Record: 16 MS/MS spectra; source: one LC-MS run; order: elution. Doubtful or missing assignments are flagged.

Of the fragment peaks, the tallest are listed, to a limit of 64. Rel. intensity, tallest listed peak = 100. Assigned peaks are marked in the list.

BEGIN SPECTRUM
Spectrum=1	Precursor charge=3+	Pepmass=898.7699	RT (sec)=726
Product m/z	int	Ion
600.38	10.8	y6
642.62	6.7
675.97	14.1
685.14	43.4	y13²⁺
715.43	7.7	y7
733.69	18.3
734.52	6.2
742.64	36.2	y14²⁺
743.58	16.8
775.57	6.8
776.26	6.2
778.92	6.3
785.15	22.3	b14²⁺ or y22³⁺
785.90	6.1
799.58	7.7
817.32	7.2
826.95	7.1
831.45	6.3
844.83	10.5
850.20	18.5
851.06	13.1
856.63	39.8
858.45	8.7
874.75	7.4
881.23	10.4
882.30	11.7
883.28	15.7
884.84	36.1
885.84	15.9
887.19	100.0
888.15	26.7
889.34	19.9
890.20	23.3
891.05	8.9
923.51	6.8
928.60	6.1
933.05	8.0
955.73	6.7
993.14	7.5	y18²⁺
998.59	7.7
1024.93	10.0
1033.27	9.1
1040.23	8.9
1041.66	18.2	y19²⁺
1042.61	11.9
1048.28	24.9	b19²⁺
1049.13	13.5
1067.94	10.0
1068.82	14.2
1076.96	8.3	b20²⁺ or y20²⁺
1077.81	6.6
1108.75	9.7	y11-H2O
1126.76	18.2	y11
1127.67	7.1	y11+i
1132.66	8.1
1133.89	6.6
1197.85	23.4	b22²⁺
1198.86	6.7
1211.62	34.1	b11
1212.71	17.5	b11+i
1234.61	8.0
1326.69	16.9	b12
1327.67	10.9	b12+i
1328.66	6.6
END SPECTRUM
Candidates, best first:
1. LNDAQAPKEEDN[Deamidated]NKPGKEDGNKPGK - 75%
2. LNDAQAPKEEDNN[Deamidated]KPGKEDGNKPGK - 20%

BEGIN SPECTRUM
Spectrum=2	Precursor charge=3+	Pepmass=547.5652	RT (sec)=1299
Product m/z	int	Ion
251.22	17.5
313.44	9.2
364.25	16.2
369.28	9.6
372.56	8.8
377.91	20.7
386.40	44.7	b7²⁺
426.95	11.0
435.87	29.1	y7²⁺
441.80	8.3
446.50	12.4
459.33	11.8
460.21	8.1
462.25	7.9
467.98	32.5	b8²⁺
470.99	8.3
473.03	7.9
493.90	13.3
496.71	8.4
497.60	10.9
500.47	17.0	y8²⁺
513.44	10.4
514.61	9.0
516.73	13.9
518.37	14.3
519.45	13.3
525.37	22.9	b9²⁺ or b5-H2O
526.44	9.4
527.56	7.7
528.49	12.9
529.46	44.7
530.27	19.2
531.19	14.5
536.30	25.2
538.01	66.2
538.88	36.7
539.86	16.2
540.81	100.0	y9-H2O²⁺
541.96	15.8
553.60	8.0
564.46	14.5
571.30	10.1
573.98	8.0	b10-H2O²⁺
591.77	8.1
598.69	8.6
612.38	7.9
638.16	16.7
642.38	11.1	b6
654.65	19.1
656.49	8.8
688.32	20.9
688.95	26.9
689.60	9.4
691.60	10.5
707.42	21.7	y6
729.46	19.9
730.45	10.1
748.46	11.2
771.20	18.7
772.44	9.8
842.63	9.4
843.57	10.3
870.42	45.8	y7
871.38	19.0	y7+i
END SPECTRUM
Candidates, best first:
1. GHSFNVEYDDSQDK - 35%
2. something else - 65%

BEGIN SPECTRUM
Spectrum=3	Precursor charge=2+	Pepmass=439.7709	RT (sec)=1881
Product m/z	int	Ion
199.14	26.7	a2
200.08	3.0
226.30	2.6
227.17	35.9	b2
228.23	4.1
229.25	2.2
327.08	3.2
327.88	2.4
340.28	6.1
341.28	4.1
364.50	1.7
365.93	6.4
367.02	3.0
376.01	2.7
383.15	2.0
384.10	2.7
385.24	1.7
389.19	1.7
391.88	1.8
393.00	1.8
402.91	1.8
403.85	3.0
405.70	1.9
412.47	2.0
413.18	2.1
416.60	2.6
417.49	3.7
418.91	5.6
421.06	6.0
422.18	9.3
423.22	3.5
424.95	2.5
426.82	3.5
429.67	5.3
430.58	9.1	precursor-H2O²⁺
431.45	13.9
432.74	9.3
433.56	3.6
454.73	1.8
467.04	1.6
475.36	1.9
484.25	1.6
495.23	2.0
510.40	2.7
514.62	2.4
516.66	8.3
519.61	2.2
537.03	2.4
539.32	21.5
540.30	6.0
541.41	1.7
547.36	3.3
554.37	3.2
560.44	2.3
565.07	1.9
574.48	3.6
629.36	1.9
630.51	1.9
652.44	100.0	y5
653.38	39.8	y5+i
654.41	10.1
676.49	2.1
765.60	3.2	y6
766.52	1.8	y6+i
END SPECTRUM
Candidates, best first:
1. LLTFKEK - 60%
2. something else - 40%

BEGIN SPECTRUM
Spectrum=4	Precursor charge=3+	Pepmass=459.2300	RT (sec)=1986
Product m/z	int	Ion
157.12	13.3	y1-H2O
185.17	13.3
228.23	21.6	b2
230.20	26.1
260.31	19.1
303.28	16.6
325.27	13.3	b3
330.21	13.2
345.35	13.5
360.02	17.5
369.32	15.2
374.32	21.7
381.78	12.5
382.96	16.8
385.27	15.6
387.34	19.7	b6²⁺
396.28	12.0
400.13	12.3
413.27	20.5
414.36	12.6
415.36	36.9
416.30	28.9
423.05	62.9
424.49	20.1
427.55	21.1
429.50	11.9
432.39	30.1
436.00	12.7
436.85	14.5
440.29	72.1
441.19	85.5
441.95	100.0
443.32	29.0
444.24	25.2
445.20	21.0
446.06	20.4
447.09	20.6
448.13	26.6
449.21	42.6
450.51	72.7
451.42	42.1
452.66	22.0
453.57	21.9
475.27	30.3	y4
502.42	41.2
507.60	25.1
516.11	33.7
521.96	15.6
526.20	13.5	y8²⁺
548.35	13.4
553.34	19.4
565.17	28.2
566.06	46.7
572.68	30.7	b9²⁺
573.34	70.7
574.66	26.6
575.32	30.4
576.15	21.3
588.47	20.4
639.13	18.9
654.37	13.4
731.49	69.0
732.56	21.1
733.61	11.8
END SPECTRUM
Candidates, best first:
1. KVPWFDQQN[Deamidated]GR - 80%
2. KVPWFDQQ[Deamidated]NGR - 10%

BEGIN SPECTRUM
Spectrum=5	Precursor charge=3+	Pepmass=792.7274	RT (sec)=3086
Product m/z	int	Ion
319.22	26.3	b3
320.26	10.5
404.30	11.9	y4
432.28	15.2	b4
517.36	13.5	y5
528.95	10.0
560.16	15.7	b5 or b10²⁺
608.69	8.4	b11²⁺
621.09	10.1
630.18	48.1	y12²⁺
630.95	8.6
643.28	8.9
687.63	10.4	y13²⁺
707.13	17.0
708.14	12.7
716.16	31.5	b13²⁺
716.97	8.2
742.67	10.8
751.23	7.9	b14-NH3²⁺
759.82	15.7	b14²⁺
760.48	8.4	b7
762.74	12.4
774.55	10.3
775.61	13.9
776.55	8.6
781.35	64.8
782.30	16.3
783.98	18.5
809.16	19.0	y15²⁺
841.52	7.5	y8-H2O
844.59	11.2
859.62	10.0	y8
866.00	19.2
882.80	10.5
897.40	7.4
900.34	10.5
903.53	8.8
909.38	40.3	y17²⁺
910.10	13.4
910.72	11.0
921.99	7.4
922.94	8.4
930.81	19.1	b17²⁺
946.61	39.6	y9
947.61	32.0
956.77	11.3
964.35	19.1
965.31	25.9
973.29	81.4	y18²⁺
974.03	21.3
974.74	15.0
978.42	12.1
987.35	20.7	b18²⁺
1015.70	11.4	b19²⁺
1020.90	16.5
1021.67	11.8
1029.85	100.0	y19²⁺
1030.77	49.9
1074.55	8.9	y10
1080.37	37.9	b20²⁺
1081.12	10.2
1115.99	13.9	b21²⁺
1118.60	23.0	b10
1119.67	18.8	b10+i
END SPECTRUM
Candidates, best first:
1. NGFIQSLKDDPSQST[Formyl]NVLGEAK - 75%
2. NGFIQSLKDDPSQS[Formyl]TNVLGEAK - 10%
3. something else - 15%

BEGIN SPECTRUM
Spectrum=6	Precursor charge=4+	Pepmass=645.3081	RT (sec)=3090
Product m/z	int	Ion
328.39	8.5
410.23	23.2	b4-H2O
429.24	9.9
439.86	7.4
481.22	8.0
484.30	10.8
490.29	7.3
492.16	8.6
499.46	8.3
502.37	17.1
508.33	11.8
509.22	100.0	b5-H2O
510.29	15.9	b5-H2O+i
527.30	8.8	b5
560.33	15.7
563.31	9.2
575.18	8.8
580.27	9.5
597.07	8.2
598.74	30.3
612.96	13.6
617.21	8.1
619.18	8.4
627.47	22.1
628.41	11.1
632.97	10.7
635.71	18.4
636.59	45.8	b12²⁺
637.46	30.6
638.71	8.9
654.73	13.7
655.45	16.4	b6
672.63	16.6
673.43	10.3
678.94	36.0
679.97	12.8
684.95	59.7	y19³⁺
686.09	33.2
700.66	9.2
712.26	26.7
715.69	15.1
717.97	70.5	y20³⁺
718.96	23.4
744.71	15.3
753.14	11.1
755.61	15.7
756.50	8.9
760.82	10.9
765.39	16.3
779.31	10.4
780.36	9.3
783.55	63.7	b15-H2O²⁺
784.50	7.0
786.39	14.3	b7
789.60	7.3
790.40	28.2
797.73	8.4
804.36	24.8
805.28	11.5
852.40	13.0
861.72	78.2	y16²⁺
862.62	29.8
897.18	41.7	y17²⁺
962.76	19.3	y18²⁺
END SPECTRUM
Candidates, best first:
1. ENALVQMADGNQAQLAMSHLN[Deamidated]GHK - 45%
2. ENALVQMADGN[Deamidated]QAQLAMSHLNGHK - 25%
3. ENALVQMADGNQAQ[Deamidated]LAMSHLNGHK - 5%
4. ENALVQMADGNQ[Deamidated]AQLAMSHLNGHK - 5%
5. something else - 20%

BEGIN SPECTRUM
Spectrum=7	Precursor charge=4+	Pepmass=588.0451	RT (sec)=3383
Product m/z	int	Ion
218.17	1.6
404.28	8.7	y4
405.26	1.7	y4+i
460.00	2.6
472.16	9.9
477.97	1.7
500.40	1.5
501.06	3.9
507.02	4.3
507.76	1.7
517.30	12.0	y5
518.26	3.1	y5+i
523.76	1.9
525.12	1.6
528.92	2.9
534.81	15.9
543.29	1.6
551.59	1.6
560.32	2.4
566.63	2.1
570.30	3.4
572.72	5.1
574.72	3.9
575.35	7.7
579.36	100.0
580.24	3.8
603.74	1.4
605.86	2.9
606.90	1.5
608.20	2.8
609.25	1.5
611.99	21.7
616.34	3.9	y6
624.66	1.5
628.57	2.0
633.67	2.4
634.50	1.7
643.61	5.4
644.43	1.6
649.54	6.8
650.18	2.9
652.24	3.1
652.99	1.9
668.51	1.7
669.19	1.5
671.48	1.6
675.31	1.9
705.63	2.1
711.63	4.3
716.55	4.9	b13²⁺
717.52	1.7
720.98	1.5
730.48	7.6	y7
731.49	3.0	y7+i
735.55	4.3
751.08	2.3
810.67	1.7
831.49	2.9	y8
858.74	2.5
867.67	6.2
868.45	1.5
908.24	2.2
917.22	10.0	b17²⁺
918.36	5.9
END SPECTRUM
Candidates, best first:
1. N[Deamidated]GFIQSLKDDPSQSTNVLGEAK - 75%
2. NGFIQ[Deamidated]SLKDDPSQSTNVLGEAK - 5%
3. something else - 20%

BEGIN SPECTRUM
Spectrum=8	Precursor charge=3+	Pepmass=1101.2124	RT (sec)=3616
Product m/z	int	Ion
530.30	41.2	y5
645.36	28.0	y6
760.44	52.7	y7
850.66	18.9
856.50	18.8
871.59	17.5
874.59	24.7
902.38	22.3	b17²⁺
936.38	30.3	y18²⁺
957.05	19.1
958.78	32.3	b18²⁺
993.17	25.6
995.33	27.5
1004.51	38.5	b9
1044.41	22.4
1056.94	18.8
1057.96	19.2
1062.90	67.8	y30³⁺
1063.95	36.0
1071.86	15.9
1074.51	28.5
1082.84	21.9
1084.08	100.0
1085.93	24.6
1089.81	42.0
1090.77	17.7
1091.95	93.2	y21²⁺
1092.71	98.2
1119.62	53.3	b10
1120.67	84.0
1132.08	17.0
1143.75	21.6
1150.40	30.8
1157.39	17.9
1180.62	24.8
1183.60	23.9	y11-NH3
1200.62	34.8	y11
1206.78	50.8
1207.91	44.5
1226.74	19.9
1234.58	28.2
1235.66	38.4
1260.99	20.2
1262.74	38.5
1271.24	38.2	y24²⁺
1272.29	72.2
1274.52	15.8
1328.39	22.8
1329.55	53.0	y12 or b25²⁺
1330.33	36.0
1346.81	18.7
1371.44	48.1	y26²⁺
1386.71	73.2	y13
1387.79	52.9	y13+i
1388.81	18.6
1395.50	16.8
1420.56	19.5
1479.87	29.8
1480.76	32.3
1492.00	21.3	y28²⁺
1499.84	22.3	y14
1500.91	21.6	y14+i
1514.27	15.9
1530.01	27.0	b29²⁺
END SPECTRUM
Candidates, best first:
1. N[Deamidated]GFIQSLKDDPSQSANVLGEAQKLN[Deamidated]DSQAPK - 60%
2. N[Deamidated]GFIQSLKDDPSQSANVLGEAQ[Deamidated]KLNDSQAPK - 15%
3. N[Deamidated]GFIQSLKDDPSQSANVLGEAQKLNDSQ[Deamidated]APK - 5%
4. something else - 20%

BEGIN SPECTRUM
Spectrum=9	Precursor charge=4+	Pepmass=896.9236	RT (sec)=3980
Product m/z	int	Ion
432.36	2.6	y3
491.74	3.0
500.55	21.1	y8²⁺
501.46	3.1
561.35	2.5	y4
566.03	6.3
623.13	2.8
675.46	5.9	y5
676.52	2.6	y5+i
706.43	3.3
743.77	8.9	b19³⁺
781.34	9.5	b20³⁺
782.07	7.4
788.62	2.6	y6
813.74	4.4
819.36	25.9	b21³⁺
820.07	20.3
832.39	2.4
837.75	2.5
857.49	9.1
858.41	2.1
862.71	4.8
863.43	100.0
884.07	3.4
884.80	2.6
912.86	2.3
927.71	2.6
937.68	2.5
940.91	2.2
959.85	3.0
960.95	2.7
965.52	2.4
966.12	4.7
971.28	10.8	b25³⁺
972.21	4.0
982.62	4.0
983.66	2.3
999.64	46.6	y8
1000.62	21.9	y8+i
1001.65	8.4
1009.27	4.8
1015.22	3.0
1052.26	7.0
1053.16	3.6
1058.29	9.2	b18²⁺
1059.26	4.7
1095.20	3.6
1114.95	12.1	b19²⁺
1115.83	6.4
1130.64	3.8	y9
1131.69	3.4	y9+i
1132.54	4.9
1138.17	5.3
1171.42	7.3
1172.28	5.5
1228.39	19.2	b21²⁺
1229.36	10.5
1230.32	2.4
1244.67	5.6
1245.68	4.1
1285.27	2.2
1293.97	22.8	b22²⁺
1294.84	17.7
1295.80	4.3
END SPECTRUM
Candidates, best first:
1. ADAQQN[Deamidated]KFNKDQQSAFYEILNMPNLNEEQR - 20%
2. ADAQQNKFN[Deamidated]KDQQSAFYEILNMPNLNEEQR - 15%
3. ADAQ[Deamidated]QNKFNKDQQSAFYEILNMPNLNEEQR - 10%
4. ADAQQNKFNKDQQ[Deamidated]SAFYEILNMPNLNEEQR - 10%
5. something else - 45%

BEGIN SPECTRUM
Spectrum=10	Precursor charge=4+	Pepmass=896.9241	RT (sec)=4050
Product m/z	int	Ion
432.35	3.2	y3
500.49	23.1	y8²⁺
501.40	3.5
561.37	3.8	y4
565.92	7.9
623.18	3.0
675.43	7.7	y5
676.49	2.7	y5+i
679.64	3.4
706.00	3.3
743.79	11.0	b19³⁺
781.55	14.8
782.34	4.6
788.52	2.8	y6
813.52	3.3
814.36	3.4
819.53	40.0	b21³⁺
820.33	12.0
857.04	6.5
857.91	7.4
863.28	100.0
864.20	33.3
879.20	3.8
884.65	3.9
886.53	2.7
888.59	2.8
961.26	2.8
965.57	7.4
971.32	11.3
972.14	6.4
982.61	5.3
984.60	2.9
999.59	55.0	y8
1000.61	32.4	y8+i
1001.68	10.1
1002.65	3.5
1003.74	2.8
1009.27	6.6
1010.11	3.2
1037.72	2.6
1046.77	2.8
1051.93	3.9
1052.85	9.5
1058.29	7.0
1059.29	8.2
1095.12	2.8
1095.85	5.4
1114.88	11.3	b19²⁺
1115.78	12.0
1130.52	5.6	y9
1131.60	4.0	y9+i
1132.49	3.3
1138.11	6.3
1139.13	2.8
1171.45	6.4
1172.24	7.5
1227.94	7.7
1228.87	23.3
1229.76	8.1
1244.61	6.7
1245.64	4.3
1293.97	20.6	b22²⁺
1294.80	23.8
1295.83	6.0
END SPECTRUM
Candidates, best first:
1. ADAQQN[Deamidated]KFNKDQQSAFYEILNMPNLNEEQR - 20%
2. ADAQQNKFN[Deamidated]KDQQSAFYEILNMPNLNEEQR - 15%
3. ADAQ[Deamidated]QNKFNKDQQSAFYEILNMPNLNEEQR - 15%
4. ADAQQ[Deamidated]NKFNKDQQSAFYEILNMPNLNEEQR - 10%
5. something else - 40%

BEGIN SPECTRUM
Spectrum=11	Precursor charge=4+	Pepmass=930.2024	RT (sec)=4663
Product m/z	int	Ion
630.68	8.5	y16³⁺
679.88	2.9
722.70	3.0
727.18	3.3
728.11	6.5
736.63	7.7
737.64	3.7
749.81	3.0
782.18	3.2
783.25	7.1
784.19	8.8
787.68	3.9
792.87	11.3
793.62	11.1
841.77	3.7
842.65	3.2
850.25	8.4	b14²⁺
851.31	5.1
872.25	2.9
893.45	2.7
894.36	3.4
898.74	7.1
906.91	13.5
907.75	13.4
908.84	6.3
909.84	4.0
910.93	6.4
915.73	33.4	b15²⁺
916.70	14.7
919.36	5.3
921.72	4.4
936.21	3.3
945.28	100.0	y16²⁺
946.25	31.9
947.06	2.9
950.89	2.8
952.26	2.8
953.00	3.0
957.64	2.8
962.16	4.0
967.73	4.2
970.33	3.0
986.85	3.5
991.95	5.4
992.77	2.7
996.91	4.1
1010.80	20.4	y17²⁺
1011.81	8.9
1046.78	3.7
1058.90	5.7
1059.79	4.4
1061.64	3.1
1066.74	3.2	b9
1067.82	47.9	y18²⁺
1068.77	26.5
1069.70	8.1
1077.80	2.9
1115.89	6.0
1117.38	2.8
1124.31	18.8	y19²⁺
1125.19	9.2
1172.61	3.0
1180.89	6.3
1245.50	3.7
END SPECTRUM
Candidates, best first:
1. FNKDQQSAFYEILNMPNLNEEQRN[Deamidated]GFIQ[Deamidated]SLK - 45%
2. FNKDQQSAFYEILNMPN[Deamidated]LNEEQRN[Deamidated]GFIQSLK - 10%
3. FNKDQQSAFYEILNMPN[Deamidated]LNEEQRNGFIQ[Deamidated]SLK - 5%
4. FNKDQQSAFYEILNMPNLN[Deamidated]EEQRN[Deamidated]GFIQSLK - 5%
5. something else - 35%

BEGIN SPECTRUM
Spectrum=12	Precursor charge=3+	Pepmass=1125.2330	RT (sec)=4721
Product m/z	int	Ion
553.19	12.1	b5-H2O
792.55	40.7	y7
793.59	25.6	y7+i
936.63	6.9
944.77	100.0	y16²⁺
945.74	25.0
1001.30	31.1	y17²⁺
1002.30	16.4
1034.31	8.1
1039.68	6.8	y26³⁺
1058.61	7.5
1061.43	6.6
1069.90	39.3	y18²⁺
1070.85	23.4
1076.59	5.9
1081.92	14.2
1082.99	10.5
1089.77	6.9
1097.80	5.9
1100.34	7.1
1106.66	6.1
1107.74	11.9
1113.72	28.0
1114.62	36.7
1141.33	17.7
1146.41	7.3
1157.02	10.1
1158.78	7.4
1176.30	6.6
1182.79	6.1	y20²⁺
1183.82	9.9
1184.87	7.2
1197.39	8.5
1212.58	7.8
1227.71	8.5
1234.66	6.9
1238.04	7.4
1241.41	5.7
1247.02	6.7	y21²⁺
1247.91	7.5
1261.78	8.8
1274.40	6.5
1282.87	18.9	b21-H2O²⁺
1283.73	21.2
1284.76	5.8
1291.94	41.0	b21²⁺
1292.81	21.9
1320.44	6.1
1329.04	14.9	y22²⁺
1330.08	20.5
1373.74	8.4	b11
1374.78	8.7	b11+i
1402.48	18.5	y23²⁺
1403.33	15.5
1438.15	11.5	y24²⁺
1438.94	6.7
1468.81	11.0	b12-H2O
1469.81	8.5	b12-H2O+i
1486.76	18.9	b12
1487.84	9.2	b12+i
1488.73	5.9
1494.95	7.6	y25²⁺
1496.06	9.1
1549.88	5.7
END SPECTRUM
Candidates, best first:
1. EQQNAFYEILHLPNLNEEQRN[Deamidated]GFIQSLK - 70%
2. EQQNAFYEILHLPNLN[Deamidated]EEQRNGFIQSLK - 5%
3. EQQNAFYEILHLPNLNEEQ[Deamidated]RNGFIQSLK - 5%
4. EQQNAFYEILHLPN[Deamidated]LNEEQRNGFIQSLK - 5%
5. something else - 15%

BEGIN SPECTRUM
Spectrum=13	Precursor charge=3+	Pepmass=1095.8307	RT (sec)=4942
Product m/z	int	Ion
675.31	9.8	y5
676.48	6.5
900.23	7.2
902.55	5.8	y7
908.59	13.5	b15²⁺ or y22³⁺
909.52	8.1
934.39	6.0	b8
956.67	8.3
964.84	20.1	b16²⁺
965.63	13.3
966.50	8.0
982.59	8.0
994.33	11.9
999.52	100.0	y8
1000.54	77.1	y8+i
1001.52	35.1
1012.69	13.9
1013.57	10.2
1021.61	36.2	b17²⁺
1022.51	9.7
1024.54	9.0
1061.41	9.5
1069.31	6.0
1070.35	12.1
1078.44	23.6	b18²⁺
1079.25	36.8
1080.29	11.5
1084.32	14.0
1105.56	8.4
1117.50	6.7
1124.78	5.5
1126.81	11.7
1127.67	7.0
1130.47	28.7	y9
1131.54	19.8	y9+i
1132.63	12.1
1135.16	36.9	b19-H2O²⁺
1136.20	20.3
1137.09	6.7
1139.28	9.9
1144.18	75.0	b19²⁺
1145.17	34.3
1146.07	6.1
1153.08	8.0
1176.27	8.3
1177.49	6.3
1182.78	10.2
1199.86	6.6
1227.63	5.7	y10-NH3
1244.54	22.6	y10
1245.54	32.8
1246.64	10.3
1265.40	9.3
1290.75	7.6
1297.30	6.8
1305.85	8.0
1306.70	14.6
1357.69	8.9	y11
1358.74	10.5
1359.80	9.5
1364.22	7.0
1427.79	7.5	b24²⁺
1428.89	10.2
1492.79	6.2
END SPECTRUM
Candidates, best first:
1. ADN[Deamidated]NFNKEQQN[Deamidated]AFYEILNMPNLNEEQR - 15%
2. ADNNFNKEQQ[Deamidated]N[Deamidated]AFYEILNMPNLNEEQR - 10%
3. ADNN[Deamidated]FNKEQQN[Deamidated]AFYEILNMPNLNEEQR - 10%
4. ADN[Deamidated]NFNKEQQ[Deamidated]NAFYEILNMPNLNEEQR - 5%
5. something else - 60%

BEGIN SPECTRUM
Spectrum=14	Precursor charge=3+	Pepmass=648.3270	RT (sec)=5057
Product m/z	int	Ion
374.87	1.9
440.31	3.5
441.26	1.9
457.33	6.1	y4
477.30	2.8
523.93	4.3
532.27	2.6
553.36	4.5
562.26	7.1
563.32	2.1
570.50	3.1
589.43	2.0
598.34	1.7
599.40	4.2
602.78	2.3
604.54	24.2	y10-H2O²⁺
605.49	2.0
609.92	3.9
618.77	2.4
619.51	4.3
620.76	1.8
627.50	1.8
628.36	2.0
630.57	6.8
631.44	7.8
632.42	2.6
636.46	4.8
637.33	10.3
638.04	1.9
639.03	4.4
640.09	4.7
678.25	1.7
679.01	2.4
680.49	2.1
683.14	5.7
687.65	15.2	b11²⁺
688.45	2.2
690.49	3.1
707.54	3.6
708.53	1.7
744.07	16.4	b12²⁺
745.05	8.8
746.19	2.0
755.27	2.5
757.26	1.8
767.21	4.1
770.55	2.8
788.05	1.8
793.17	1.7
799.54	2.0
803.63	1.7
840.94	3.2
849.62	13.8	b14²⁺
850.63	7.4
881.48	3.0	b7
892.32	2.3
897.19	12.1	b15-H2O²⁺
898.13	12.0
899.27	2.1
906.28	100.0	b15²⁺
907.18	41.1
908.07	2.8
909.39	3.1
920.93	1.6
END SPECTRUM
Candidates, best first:
1. EQQNAFYEILHLPNLN - 75%
2. something else - 25%

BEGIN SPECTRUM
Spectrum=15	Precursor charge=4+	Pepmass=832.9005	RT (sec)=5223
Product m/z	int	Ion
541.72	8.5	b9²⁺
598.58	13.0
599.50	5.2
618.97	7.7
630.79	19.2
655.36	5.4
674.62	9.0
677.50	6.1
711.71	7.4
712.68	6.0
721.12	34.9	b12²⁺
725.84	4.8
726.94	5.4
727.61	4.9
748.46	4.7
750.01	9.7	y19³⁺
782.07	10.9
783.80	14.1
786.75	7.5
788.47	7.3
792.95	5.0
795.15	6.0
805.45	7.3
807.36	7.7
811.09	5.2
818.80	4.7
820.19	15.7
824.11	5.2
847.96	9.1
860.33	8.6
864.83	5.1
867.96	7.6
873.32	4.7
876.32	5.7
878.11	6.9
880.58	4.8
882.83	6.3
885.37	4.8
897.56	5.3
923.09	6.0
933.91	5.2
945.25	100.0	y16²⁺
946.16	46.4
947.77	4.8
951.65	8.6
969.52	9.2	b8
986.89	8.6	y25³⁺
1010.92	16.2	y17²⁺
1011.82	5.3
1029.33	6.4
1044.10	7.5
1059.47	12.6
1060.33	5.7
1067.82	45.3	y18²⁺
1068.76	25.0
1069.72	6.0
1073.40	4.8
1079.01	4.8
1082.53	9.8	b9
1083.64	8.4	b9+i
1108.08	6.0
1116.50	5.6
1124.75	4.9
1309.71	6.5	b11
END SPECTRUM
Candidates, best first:
1. DQQSAFYEILNMPNLNEEQRN[Deamidated]GFIQ[Deamidated]SLK - 30%
2. DQQSAFYEILNMPNLNEEQ[Deamidated]RN[Deamidated]GFIQSLK - 25%
3. DQQSAFYEILNMPNLN[Deamidated]EEQRN[Deamidated]GFIQSLK - 10%
4. DQQSAFYEILNMPN[Deamidated]LNEEQRN[Deamidated]GFIQSLK - 10%
5. something else - 25%

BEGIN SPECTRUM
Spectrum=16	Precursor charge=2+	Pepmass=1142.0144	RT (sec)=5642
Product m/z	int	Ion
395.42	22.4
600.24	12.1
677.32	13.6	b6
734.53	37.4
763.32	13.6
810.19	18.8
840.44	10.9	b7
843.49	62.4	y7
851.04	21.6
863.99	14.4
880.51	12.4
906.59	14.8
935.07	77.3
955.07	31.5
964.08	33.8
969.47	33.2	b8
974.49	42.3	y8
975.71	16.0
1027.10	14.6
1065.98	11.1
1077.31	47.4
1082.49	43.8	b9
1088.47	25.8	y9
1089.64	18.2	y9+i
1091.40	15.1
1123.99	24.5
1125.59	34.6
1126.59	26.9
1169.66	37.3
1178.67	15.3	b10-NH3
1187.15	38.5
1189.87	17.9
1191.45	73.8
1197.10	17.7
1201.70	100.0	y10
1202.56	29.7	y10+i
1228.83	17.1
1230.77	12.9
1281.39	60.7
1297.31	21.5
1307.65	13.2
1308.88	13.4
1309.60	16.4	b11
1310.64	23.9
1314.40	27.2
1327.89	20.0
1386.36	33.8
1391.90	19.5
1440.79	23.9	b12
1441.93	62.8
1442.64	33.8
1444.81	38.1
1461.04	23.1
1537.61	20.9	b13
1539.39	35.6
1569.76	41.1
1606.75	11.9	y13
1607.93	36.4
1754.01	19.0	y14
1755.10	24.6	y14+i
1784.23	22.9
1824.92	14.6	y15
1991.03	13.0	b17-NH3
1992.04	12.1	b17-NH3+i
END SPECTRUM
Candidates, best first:
1. DQQSAFYEILNMPNLNEEQ - 99%
Stretches of unproven order: D1-S4, N14-Q19

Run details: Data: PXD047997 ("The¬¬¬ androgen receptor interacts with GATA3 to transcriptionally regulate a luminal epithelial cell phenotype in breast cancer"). Taxon: Homo sapiens. Recorded for this sample: material: breast cancer cell line chromatin; extract: chromatin immunoprecipitation (RIME). The enzyme used for digestion was trypsin. The instrument in this experiment was LTQ Orbitrap Velos; ions were fragmented by CID. The fragment scans are low resolution (about ±0.5 m/z).